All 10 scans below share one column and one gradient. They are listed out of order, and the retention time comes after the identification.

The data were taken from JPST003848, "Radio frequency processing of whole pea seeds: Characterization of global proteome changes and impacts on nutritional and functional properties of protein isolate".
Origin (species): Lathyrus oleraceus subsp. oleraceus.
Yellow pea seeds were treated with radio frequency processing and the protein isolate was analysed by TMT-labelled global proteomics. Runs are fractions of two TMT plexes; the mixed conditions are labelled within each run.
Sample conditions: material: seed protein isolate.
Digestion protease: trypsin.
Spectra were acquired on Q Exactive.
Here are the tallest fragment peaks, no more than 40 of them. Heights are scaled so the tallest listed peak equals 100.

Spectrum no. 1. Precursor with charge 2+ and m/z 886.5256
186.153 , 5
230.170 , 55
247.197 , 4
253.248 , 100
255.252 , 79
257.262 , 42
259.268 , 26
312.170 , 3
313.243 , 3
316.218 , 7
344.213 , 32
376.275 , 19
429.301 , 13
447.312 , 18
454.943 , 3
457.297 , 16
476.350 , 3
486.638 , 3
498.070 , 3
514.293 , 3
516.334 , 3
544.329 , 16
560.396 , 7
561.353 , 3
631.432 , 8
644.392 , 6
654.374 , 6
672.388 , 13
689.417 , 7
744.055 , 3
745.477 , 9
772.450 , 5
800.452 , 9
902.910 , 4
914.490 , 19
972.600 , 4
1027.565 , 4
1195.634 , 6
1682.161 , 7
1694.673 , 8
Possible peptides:
1) [+229.1629]-NLSQQNLNALAK[+229.1629]	99%
Marked peaks:
186.153 , 5 n/a
230.170 , 55 cleaved tag
247.197 , 4 n/a
253.248 , 100 n/a
255.252 , 79 n/a
257.262 , 42 n/a
259.268 , 26 n/a
312.170 , 3 n/a
313.243 , 3 n/a
316.218 , 7 a1
344.213 , 32 b1
376.275 , 19 y1
429.301 , 13 a2
447.312 , 18 y2
454.943 , 3 n/a
457.297 , 16 b2
476.350 , 3 n/a
486.638 , 3 n/a
498.070 , 3 n/a
514.293 , 3 n/a
516.334 , 3 a3
544.329 , 16 b3
560.396 , 7 y3
561.353 , 3 n/a
631.432 , 8 y4
644.392 , 6 a4
654.374 , 6 b4-H2O
672.388 , 13 b4
689.417 , 7 n/a
744.055 , 3 n/a
745.477 , 9 y5
772.450 , 5 a5
800.452 , 9 b5
902.910 , 4 n/a
914.490 , 19 b6
972.600 , 4 y7
1027.565 , 4 b7
1195.634 , 6 b9-NH3
1682.161 , 7 n/a
1694.673 , 8 n/a
tR = 50.3 min

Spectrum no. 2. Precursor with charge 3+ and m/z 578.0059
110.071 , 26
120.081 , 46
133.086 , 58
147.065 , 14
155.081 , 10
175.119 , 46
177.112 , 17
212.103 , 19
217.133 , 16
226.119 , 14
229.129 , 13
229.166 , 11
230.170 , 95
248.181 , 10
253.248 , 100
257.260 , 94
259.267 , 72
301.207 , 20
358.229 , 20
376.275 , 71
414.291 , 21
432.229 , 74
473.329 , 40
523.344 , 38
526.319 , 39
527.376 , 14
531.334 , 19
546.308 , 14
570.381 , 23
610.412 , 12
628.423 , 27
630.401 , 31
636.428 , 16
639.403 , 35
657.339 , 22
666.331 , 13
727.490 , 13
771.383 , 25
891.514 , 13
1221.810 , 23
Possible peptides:
1) [+229.1629]-LTSVFGGAAEPPK[+229.1629]	99%
Marked peaks:
110.071 , 26 n/a
120.081 , 46 imm(F)
133.086 , 58 n/a
147.065 , 14 n/a
155.081 , 10 n/a
175.119 , 46 n/a
177.112 , 17 n/a
212.103 , 19 n/a
217.133 , 16 n/a
226.119 , 14 n/a
229.129 , 13 n/a
229.166 , 11 n/a
230.170 , 95 cleaved tag
248.181 , 10 n/a
253.248 , 100 n/a
257.260 , 94 n/a
259.267 , 72 n/a
301.207 , 20 n/a
358.229 , 20 n/a
376.275 , 71 y1
414.291 , 21 n/a
432.229 , 74 n/a
473.329 , 40 y2
523.344 , 38 n/a
526.319 , 39 n/a
527.376 , 14 n/a
531.334 , 19 b3
546.308 , 14 n/a
570.381 , 23 y3
610.412 , 12 n/a
628.423 , 27 n/a
630.401 , 31 b4
636.428 , 16 n/a
639.403 , 35 n/a
657.339 , 22 n/a
666.331 , 13 n/a
727.490 , 13 n/a
771.383 , 25 n/a
891.514 , 13 b7
1221.810 , 23 n/a
tR = 60.9 min

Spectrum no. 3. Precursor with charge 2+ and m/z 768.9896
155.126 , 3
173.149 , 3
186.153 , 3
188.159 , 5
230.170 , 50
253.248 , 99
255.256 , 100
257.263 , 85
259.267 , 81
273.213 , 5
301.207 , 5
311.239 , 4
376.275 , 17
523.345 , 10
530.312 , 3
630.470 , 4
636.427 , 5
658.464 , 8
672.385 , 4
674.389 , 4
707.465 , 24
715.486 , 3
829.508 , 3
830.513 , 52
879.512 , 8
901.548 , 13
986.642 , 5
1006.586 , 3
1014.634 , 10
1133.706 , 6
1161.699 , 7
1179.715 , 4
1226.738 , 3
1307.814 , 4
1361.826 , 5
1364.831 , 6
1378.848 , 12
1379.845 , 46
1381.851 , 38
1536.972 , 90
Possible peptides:
1) [+229.1629]-AK[+229.1629]GDALFK[+229.1629]	99%
Marked peaks:
155.126 , 3 n/a
173.149 , 3 n/a
186.153 , 3 n/a
188.159 , 5 n/a
230.170 , 50 cleaved tag
253.248 , 99 n/a
255.256 , 100 n/a
257.263 , 85 n/a
259.267 , 81 n/a
273.213 , 5 a1
301.207 , 5 b1
311.239 , 4 n/a
376.275 , 17 y1
523.345 , 10 y2
530.312 , 3 int K[+229.1629]GD
630.470 , 4 a2
636.427 , 5 y3
658.464 , 8 b2
672.385 , 4 n/a
674.389 , 4 n/a
707.465 , 24 y4
715.486 , 3 b3
829.508 , 3 n/a
830.513 , 52 b4
879.512 , 8 y6
901.548 , 13 b5
986.642 , 5 a6
1006.586 , 3 n/a
1014.634 , 10 b6
1133.706 , 6 a7
1161.699 , 7 b7
1179.715 , 4 n/a
1226.738 , 3 n/a
1307.814 , 4 n/a
1361.826 , 5 n/a
1364.831 , 6 n/a
1378.848 , 12 n/a
1379.845 , 46 n/a
1381.851 , 38 n/a
1536.972 , 90 precursor
tR = 42.3 min

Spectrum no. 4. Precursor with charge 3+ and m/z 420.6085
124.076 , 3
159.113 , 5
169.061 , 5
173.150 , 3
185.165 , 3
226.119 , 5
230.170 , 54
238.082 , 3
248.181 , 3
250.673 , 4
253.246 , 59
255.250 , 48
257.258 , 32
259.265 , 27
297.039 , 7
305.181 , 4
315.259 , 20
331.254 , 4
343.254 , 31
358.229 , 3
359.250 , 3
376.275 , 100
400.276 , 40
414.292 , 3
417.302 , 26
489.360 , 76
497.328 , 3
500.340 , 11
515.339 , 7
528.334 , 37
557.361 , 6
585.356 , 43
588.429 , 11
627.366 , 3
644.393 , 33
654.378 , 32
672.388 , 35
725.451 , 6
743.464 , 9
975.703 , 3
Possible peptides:
1) [+229.1629]-IGQGSVIK[+229.1629]	99%
Marked peaks:
124.076 , 3 n/a
159.113 , 5 n/a
169.061 , 5 n/a
173.150 , 3 n/a
185.165 , 3 n/a
226.119 , 5 n/a
230.170 , 54 cleaved tag
238.082 , 3 n/a
248.181 , 3 n/a
250.673 , 4 n/a
253.246 , 59 n/a
255.250 , 48 n/a
257.258 , 32 n/a
259.265 , 27 n/a
297.039 , 7 n/a
305.181 , 4 n/a
315.259 , 20 a1
331.254 , 4 n/a
343.254 , 31 b1
358.229 , 3 y5-NH3^2+
359.250 , 3 y1-NH3
376.275 , 100 y1
400.276 , 40 b2
414.292 , 3 n/a
417.302 , 26 n/a
489.360 , 76 y2
497.328 , 3 n/a
500.340 , 11 a3
515.339 , 7 n/a
528.334 , 37 b3
557.361 , 6 a4
585.356 , 43 b4
588.429 , 11 y3
627.366 , 3 n/a
644.393 , 33 a5
654.378 , 32 b5-H2O
672.388 , 35 b5
725.451 , 6 n/a
743.464 , 9 n/a
975.703 , 3 n/a
tR = 42.8 min

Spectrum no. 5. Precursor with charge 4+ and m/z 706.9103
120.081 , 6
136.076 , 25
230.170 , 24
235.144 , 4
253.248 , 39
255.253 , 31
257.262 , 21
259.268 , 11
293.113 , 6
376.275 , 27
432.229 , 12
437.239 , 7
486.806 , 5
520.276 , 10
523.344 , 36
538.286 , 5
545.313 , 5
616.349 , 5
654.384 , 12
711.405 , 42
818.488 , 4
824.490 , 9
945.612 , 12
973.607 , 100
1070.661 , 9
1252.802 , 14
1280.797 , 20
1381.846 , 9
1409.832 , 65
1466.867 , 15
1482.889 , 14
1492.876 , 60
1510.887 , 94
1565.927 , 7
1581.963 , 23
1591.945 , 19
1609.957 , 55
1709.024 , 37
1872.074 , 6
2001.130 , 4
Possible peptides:
1) [+229.1629]-SDLAK[+229.1629]PPLETVVYEIGMFK[+229.1629]	99%
Marked peaks:
120.081 , 6 imm(F)
136.076 , 25 imm(Y)
230.170 , 24 cleaved tag
235.144 , 4 n/a
253.248 , 39 n/a
255.253 , 31 n/a
257.262 , 21 n/a
259.268 , 11 n/a
293.113 , 6 int YE
376.275 , 27 y1
432.229 , 12 b2
437.239 , 7 int PPLE
486.806 , 5 n/a
520.276 , 10 n/a
523.344 , 36 y2
538.286 , 5 int PPLET
545.313 , 5 b3
616.349 , 5 b4
654.384 , 12 y3
711.405 , 42 y4
818.488 , 4 n/a
824.490 , 9 y5
945.612 , 12 a5
973.607 , 100 b5
1070.661 , 9 b6
1252.802 , 14 a8
1280.797 , 20 b8
1381.846 , 9 a9
1409.832 , 65 b9
1466.867 , 15 n/a
1482.889 , 14 a10
1492.876 , 60 b10-H2O
1510.887 , 94 b10
1565.927 , 7 n/a
1581.963 , 23 a11
1591.945 , 19 b11-H2O
1609.957 , 55 b11
1709.024 , 37 b12
1872.074 , 6 b13
2001.130 , 4 b14
tR = 88.4 min

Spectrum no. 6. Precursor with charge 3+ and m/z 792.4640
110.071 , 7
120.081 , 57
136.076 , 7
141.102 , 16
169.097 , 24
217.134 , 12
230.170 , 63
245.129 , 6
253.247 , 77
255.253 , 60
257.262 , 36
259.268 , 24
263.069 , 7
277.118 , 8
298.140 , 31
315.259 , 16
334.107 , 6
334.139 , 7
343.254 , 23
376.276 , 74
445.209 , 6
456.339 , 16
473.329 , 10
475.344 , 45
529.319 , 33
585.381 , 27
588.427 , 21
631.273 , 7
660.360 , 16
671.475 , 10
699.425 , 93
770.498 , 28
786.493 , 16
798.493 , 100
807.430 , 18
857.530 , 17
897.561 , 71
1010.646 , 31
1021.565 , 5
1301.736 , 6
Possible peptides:
1) [+229.1629]-ILENVVLPAEFADM[+15.9949]LVK[+229.1629]	99%
Marked peaks:
110.071 , 7 n/a
120.081 , 57 imm(F)
136.076 , 7 n/a
141.102 , 16 int PA-CO
169.097 , 24 int PA
217.134 , 12 n/a
230.170 , 63 cleaved tag
245.129 , 6 n/a
253.247 , 77 n/a
255.253 , 60 n/a
257.262 , 36 n/a
259.268 , 24 n/a
263.069 , 7 int DM[+15.9949]
277.118 , 8 int EF
298.140 , 31 int PAE
315.259 , 16 a1
334.107 , 6 int ADM[+15.9949]
334.139 , 7 int FAD
343.254 , 23 b1
376.276 , 74 y1
445.209 , 6 int PAEF
456.339 , 16 b2
473.329 , 10 n/a
475.344 , 45 y2
529.319 , 33 n/a
585.381 , 27 b3
588.427 , 21 y3
631.273 , 7 int PAEFAD
660.360 , 16 n/a
671.475 , 10 n/a
699.425 , 93 b4
770.498 , 28 a5
786.493 , 16 y5-CH4SO
798.493 , 100 b5
807.430 , 18 n/a
857.530 , 17 y6-CH4SO
897.561 , 71 b6
1010.646 , 31 b7
1021.565 , 5 n/a
1301.736 , 6 y10-CH4SO
tR = 93.2 min

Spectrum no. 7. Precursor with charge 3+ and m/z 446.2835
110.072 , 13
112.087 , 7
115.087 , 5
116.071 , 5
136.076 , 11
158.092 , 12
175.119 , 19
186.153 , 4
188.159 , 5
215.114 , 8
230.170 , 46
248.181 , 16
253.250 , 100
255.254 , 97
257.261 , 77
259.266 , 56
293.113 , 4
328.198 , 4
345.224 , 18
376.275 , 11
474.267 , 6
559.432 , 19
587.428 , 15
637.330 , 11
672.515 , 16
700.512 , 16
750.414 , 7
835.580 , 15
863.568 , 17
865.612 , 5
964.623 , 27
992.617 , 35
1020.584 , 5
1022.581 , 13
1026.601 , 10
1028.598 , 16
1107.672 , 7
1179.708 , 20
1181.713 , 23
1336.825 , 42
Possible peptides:
1) [+229.1629]-K[+229.1629]IYEIGR	99%
Marked peaks:
110.072 , 13 n/a
112.087 , 7 imm(R-NH3)
115.087 , 5 n/a
116.071 , 5 n/a
136.076 , 11 imm(Y)
158.092 , 12 y1-NH3
175.119 , 19 y1
186.153 , 4 n/a
188.159 , 5 n/a
215.114 , 8 y2-NH3
230.170 , 46 cleaved tag
248.181 , 16 n/a
253.250 , 100 n/a
255.254 , 97 n/a
257.261 , 77 n/a
259.266 , 56 n/a
293.113 , 4 n/a
328.198 , 4 y3-NH3
345.224 , 18 y3
376.275 , 11 n/a
474.267 , 6 y4
559.432 , 19 a1
587.428 , 15 b1
637.330 , 11 y5
672.515 , 16 a2
700.512 , 16 b2
750.414 , 7 y6
835.580 , 15 a3
863.568 , 17 b3
865.612 , 5 n/a
964.623 , 27 a4
992.617 , 35 b4
1020.584 , 5 n/a
1022.581 , 13 n/a
1026.601 , 10 n/a
1028.598 , 16 n/a
1107.672 , 7 n/a
1179.708 , 20 n/a
1181.713 , 23 n/a
1336.825 , 42 n/a
tR = 37.1 min

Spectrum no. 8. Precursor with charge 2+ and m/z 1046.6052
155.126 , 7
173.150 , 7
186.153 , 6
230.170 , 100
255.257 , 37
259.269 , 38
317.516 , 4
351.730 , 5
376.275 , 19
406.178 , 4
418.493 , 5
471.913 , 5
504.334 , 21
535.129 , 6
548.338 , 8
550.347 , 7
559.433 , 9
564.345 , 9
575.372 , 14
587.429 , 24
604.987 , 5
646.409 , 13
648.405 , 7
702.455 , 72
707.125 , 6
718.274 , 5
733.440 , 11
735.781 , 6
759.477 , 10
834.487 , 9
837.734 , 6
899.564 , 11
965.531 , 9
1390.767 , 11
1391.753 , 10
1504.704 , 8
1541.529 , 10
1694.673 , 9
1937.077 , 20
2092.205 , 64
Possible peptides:
1) [+229.1629]-K[+229.1629]DGPASLMTSAAQK[+229.1629]	99%
Marked peaks:
155.126 , 7 n/a
173.150 , 7 n/a
186.153 , 6 n/a
230.170 , 100 cleaved tag
255.257 , 37 n/a
259.269 , 38 n/a
317.516 , 4 n/a
351.730 , 5 n/a
376.275 , 19 y1
406.178 , 4 n/a
418.493 , 5 n/a
471.913 , 5 n/a
504.334 , 21 y2
535.129 , 6 n/a
548.338 , 8 n/a
550.347 , 7 n/a
559.433 , 9 a1
564.345 , 9 b7^2+
575.372 , 14 y3
587.429 , 24 b1
604.987 , 5 n/a
646.409 , 13 y4
648.405 , 7 n/a
702.455 , 72 b2
707.125 , 6 n/a
718.274 , 5 n/a
733.440 , 11 y5
735.781 , 6 n/a
759.477 , 10 b3
834.487 , 9 y6
837.734 , 6 n/a
899.564 , 11 n/a
965.531 , 9 y7
1390.767 , 11 y12
1391.753 , 10 n/a
1504.704 , 8 n/a
1541.529 , 10 n/a
1694.673 , 9 n/a
1937.077 , 20 n/a
2092.205 , 64 precursor
tR = 47.0 min

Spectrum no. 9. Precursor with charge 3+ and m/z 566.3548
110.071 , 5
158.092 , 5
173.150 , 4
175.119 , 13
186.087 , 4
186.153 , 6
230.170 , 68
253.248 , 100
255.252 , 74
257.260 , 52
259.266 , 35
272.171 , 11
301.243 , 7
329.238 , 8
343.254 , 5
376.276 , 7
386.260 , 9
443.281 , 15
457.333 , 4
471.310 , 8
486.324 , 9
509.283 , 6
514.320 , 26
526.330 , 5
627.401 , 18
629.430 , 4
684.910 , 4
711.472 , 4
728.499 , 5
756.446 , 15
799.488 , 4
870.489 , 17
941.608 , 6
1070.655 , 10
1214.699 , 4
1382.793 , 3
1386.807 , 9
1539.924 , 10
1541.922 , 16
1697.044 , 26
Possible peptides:
1) [+229.1629]-VNALENVVK[+229.1629]PR	99%
Marked peaks:
110.071 , 5 n/a
158.092 , 5 y1-NH3
173.150 , 4 n/a
175.119 , 13 y1
186.087 , 4 n/a
186.153 , 6 n/a
230.170 , 68 cleaved tag
253.248 , 100 n/a
255.252 , 74 n/a
257.260 , 52 n/a
259.266 , 35 n/a
272.171 , 11 y2
301.243 , 7 a1
329.238 , 8 b1
343.254 , 5 n/a
376.276 , 7 n/a
386.260 , 9 n/a
443.281 , 15 b2
457.333 , 4 n/a
471.310 , 8 y6^2+
486.324 , 9 a3
509.283 , 6 n/a
514.320 , 26 b3
526.330 , 5 n/a
627.401 , 18 b4
629.430 , 4 y3
684.910 , 4 y10^2+
711.472 , 4 y4-NH3
728.499 , 5 y4
756.446 , 15 b5
799.488 , 4 n/a
870.489 , 17 b6
941.608 , 6 y6
1070.655 , 10 y7
1214.699 , 4 n/a
1382.793 , 3 n/a
1386.807 , 9 n/a
1539.924 , 10 n/a
1541.922 , 16 n/a
1697.044 , 26 precursor
tR = 49.2 min

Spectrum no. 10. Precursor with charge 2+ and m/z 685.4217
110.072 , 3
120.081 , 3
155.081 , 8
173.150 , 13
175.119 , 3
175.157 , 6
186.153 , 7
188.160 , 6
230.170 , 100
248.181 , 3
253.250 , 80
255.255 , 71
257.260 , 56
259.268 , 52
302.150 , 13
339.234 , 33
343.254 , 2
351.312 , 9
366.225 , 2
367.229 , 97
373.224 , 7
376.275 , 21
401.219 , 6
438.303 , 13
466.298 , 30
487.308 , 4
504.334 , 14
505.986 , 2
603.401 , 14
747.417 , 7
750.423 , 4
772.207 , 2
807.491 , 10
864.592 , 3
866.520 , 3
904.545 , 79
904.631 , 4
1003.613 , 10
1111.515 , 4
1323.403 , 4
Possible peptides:
1) [+229.1629]-HVPGFVQK[+229.1629]	99%
Marked peaks:
110.072 , 3 imm(H)
120.081 , 3 imm(F)
155.081 , 8 int PG
173.150 , 13 n/a
175.119 , 3 n/a
175.157 , 6 n/a
186.153 , 7 n/a
188.160 , 6 n/a
230.170 , 100 cleaved tag
248.181 , 3 n/a
253.250 , 80 n/a
255.255 , 71 n/a
257.260 , 56 n/a
259.268 , 52 n/a
302.150 , 13 int PGF
339.234 , 33 a1
343.254 , 2 n/a
351.312 , 9 n/a
366.225 , 2 n/a
367.229 , 97 b1
373.224 , 7 n/a
376.275 , 21 y1
401.219 , 6 int VPGF
438.303 , 13 a2
466.298 , 30 b2
487.308 , 4 y2-NH3
504.334 , 14 y2
505.986 , 2 n/a
603.401 , 14 y3
747.417 , 7 n/a
750.423 , 4 n/a
772.207 , 2 n/a
807.491 , 10 y5
864.592 , 3 n/a
866.520 , 3 n/a
904.545 , 79 y6
904.631 , 4 n/a
1003.613 , 10 y7
1111.515 , 4 n/a
1323.403 , 4 n/a
tR = 38.2 min